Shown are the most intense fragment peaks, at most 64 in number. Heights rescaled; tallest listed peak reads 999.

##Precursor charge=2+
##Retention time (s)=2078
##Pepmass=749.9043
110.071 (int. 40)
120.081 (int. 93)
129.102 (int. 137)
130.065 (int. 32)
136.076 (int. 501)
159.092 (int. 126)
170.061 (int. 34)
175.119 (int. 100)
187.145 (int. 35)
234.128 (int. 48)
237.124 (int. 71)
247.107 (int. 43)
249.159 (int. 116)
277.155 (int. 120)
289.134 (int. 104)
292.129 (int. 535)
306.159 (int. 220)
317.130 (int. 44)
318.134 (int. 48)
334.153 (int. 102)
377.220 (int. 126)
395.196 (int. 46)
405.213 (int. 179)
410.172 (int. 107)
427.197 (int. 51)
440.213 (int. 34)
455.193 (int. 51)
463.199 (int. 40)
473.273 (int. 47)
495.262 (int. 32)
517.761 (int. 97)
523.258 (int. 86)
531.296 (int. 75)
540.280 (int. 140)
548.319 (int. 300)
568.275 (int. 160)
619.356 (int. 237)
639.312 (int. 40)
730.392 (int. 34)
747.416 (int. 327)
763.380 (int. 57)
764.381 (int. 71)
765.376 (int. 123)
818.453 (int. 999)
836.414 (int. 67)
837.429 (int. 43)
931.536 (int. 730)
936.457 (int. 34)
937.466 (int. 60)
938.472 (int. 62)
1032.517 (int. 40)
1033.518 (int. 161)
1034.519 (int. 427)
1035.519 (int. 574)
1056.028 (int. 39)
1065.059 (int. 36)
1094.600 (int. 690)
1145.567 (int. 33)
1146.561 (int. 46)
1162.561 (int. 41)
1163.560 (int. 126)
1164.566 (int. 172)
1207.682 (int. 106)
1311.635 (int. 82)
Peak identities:
y(1) +R	175.119
y(4) +PLY	548.319
y(5) +A	619.356
y(6) +Q	747.416
y(7) +A	818.453
y(8) +I	931.536
y(9) +Y	1094.600
y(10) +L	1207.682
b(3) +AGY	292.129
b(4) +L	405.213
b(5) +Y	568.275
y(4)-NH3	531.296
y(6)-NH3	730.392
a(4)	377.220
a(5)	540.280
int. YL-CO	249.159
int. YL	277.155
Y immonium	136.076
First choice: AGYLYIAQAPLYR 0.99
Modified residues: none; Error: -2.6 ppm; Backbone bonds with an ion: 8 of 12; Taxon: Akkermansia muciniphila; Measured neutral mass: 1497.794 Da

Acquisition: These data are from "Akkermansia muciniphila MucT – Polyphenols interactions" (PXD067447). The sample was prepared from Akkermansia muciniphila ATCC BAA-835. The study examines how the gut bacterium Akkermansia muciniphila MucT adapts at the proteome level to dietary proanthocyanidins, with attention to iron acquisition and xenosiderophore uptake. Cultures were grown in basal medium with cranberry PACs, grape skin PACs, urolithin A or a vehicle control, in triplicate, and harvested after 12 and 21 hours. Sample details: strain: MucT (ATCC BAA-835); material: cells; medium: basal medium; treatment: vehicle control; time: 12 h. Proteolysis was carried out with trypsin. Instrument: Orbitrap Exploris 480 (fragmentation by HCD).